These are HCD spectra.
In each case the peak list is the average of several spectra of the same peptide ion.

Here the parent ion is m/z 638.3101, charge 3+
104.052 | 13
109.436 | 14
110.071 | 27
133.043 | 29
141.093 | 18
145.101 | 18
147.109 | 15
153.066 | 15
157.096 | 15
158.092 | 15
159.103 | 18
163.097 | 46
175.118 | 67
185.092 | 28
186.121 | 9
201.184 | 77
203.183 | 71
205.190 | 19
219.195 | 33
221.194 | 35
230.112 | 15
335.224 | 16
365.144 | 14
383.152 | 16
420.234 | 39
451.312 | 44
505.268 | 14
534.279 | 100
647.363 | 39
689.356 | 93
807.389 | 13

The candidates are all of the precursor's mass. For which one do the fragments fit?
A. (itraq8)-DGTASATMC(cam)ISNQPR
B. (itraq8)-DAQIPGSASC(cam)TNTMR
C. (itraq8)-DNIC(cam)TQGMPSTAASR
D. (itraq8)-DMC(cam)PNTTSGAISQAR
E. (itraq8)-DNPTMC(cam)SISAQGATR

C
Matched fragment ions of the b and y series: 3 for A, 2 for B, 7 for C, 2 for D and 3 for E.

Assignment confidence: 0.99
Fragment ions: 104.05 = imm. M, 133.04 = imm. C(cam), 158.09 = y1-NH3, 175.12 = y1, 230.11 = int AAS, 420.23 = b1, 505.27 = y5, 534.28 = b2, 647.36 = b3, 689.36 = y7, 807.39 = b4